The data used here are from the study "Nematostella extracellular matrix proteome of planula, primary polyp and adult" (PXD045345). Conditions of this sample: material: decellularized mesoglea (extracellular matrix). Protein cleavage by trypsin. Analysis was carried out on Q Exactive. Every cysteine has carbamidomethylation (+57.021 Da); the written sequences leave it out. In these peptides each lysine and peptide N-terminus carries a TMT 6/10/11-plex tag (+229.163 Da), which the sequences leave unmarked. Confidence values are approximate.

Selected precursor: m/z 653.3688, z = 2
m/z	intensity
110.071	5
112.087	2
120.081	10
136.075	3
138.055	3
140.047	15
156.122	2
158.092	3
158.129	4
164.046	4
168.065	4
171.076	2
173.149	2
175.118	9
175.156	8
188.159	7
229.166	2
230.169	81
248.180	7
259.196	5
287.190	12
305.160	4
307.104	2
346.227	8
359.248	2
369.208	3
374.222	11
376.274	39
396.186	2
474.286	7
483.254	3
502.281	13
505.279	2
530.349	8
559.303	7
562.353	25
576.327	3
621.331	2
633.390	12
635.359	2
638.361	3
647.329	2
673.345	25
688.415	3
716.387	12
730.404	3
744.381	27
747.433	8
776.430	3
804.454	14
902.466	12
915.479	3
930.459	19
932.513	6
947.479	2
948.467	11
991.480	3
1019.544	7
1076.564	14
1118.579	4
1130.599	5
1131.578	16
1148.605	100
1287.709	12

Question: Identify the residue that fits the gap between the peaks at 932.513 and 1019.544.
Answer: The separation is 87.031, consistent with serine (S) at residue mass 87.032.

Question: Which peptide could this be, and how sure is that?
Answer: GSQGNAWK
Probability correct: 99%

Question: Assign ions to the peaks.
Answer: y1 = 376.274 | y2 = 562.353 | y3 = 633.390 | y4 = 747.433 | y5 = 804.454 | y6 = 932.513 | y7 = 1019.544 | b1 = 287.190 | b2 = 374.222 | b3 = 502.281 | b4 = 559.303 | b5 = 673.345 | b6 = 744.381 | b7 = 930.459 | y1-NH3 = 359.248 | y4-NH3 = 730.404 | y6-NH3 = 915.479 | a1 = 259.196 | a2 = 346.227 | a3 = 474.286 | a6 = 716.387 | a7 = 902.466 | whole tag = 230.169